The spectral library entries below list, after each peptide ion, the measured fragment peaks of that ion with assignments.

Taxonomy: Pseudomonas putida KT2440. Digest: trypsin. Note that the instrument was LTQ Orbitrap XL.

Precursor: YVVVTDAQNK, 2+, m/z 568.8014
mz:84.081 ab:5 "immonium K-NH3" | mz:86.097 ab:5
mz:129.102 ab:17 "y1-H2O" | mz:136.076 ab:68 "immonium Y"
mz:147.113 ab:2 "y1" | mz:171.149 ab:13 "int(VV-CO)"
mz:175.119 ab:2 | mz:199.143 ab:2 "int(VV)"
mz:200.103 ab:13 "int(AQ)" | mz:235.144 ab:100 "a2"
mz:263.139 ab:66 "b2" | mz:362.208 ab:12 "b3"
mz:434.786 ab:5 | mz:460.253 ab:8 "y4"
mz:575.281 ab:4 "y5" | mz:676.326 ab:35 "y6"
mz:775.390 ab:27 "y7" | mz:868.565 ab:12
mz:874.464 ab:45 "y8" | mz:877.433 ab:2
mz:878.435 ab:4
Reliability: 99%

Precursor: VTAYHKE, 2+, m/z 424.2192
mz:67.537 ab:7 | mz:67.541 ab:4
mz:72.081 ab:100 "immonium V" | mz:84.081 ab:14 "immonium K-NH3"
mz:110.071 ab:11 "immonium H" | mz:128.107 ab:11
mz:129.102 ab:29 | mz:130.087 ab:4
mz:147.113 ab:12 | mz:173.128 ab:29 "a2"
mz:183.113 ab:3 "b2-H2O" | mz:201.123 ab:14 "b2"
mz:266.160 ab:6 "int(HK)" | mz:276.155 ab:5 "y2"
mz:301.130 ab:2 "int(YH)" | mz:372.166 ab:9 "int(AYH)"
mz:374.684 ab:11 "y6 2+" | mz:386.176 ab:13
mz:413.214 ab:14 "y3" | mz:572.258 ab:3
mz:576.278 ab:3 "y4" | mz:647.311 ab:18 "y5"
mz:700.351 ab:8 | mz:748.363 ab:17 "y6"
Reliability: 99%

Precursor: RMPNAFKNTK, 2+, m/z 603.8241
mz:84.081 ab:36 "immonium K-NH3" | mz:129.102 ab:100 "y1-H2O"
mz:147.113 ab:23 "y1" | mz:175.118 ab:36
mz:246.156 ab:20 | mz:248.161 ab:53 "y2"
mz:362.202 ab:40 "y3" | mz:471.242 ab:12 "b8-H2O 2+"
mz:471.733 ab:6 "b8-NH3 2+" | mz:570.279 ab:12 "b5"
mz:586.256 ab:5 | mz:594.820 ab:58 "p-H2O 2+"
mz:595.314 ab:89 "p-NH3 2+" | mz:717.349 ab:36 "b6"
mz:734.376 ab:11 | mz:845.440 ab:44 "b7"
mz:846.458 ab:6 | mz:959.491 ab:14 "b8"
Reliability: 99%